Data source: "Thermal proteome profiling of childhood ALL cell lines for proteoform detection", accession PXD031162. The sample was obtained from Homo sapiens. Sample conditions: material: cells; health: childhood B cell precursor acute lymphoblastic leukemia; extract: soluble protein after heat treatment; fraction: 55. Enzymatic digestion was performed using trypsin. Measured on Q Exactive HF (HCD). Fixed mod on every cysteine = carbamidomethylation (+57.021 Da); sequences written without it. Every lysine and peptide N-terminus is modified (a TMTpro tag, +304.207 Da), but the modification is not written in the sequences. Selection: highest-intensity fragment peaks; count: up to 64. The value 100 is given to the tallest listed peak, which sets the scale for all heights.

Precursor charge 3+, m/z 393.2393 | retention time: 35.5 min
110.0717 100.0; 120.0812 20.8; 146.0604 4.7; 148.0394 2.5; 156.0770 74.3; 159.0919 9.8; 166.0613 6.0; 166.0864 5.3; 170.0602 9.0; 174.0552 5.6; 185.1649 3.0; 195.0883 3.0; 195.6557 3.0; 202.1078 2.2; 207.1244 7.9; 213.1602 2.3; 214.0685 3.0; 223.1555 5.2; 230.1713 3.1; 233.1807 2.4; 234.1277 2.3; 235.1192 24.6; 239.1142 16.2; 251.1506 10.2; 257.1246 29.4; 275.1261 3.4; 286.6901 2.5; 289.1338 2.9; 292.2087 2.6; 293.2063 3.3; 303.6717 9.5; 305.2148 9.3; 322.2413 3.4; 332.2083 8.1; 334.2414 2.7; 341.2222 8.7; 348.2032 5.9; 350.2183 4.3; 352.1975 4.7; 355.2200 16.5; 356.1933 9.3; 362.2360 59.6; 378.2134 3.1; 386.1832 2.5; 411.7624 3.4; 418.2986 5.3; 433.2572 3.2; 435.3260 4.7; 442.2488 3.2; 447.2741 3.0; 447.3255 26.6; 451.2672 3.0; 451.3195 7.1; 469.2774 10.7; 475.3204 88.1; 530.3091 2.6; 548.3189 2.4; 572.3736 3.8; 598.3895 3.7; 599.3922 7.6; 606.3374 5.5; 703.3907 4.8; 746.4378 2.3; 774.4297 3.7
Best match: GIPHLVTH [firm]
Modifications: only the fixed ones
Elemental formula: C48[13C]7H89N13[15N]2O13
Theoretical neutral mass: 1176.6940 Da
Neutral mass: 1176.696 Da
Specificity: one end was not made by the enzyme
Order not shown by the fragments: none
What each peak is:
110.0717 100.0 immonium H; 120.0812 20.8 n/a; 146.0604 4.7 n/a; 148.0394 2.5 n/a; 156.0770 74.3 y1; 159.0919 9.8 n/a; 166.0613 6.0 n/a; 166.0864 5.3 n/a; 170.0602 9.0 n/a; 174.0552 5.6 n/a; 185.1649 3.0 int. LV-CO; 195.0883 3.0 n/a; 195.6557 3.0 n/a; 202.1078 2.2 n/a; 207.1244 7.9 int. PH-CO; 213.1602 2.3 int. LV; 214.0685 3.0 n/a; 223.1555 5.2 int. HL-CO; 230.1713 3.1 n/a; 233.1807 2.4 n/a; 234.1277 2.3 n/a; 235.1192 24.6 int. PH; 239.1142 16.2 y2-H2O; 251.1506 10.2 int. HL; 257.1246 29.4 y2; 275.1261 3.4 n/a; 286.6901 2.5 n/a; 289.1338 2.9 n/a; 292.2087 2.6 n/a; 293.2063 3.3 n/a; 303.6717 9.5 y5^2+; 305.2148 9.3 intact tag; 322.2413 3.4 n/a; 332.2083 8.1 n/a; 334.2414 2.7 a1; 341.2222 8.7 n/a; 348.2032 5.9 int. IPH; 350.2183 4.3 int. HLV; 352.1975 4.7 y6^2+; 355.2200 16.5 b4^2+; 356.1933 9.3 y3; 362.2360 59.6 b1; 378.2134 3.1 n/a; 386.1832 2.5 n/a; 411.7624 3.4 b5^2+; 418.2986 5.3 n/a; 433.2572 3.2 n/a; 435.3260 4.7 n/a; 442.2488 3.2 n/a; 447.2741 3.0 int. PHLV; 447.3255 26.6 a2; 451.2672 3.0 y4-H2O; 451.3195 7.1 n/a; 469.2774 10.7 y4; 475.3204 88.1 b2; 530.3091 2.6 n/a; 548.3189 2.4 int. PHLVT; 572.3736 3.8 b3; 598.3895 3.7 n/a; 599.3922 7.6 n/a; 606.3374 5.5 y5; 703.3907 4.8 y6; 746.4378 2.3 n/a; 774.4297 3.7 n/a